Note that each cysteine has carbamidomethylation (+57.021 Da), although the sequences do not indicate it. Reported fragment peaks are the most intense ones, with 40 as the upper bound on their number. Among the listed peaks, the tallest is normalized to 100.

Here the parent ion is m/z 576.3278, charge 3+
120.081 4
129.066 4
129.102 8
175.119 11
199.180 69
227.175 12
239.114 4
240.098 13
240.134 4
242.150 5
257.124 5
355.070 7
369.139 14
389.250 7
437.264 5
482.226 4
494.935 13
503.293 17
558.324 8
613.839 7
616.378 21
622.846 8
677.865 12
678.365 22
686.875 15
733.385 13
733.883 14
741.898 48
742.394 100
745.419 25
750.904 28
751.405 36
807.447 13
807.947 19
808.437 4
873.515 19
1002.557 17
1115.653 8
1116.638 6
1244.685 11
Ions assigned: 175.119: y1+ +R | 389.250: y3+ +TL | 503.293: y4+ +N | 616.378: y5+ +L | 745.419: y6+ +E | 873.515: y7+ +K | 437.264: y7++ | 1002.557: y8+ +E | 558.324: y9++ +L | 1244.685: y10+ +Q[Deamidated] | 622.846: y10++ | 686.875: y11++ +Q | 750.904: y12++ +Q | 807.447: y13++ +I | 227.175: b2+ +LI | 613.839: y10-H2O++ | 677.865: y11-H2O++ | 678.365: y11-NH3++ | 741.898: y12-H2O++ | 742.394: y12-NH3++ | 199.180: a2+ | 242.150: internal IQ | 257.124: internal QQ | 751.405: y12++ isotope | 807.947: y13++ isotope
Suggested sequence: LIQQQ[Deamidated]LEKELNTLR
Probability: 98%
Formula: C75H131N21O25 | Calculated mass: 1725.9625 Da | Backbone bonds with an ion: 12 of 13 | Neutral mass: 1725.962 Da | Residues the ladder does not order: T12-L13

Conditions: Derived from Homo sapiens. Enzyme: trypsin. Ions fragmented via HCD.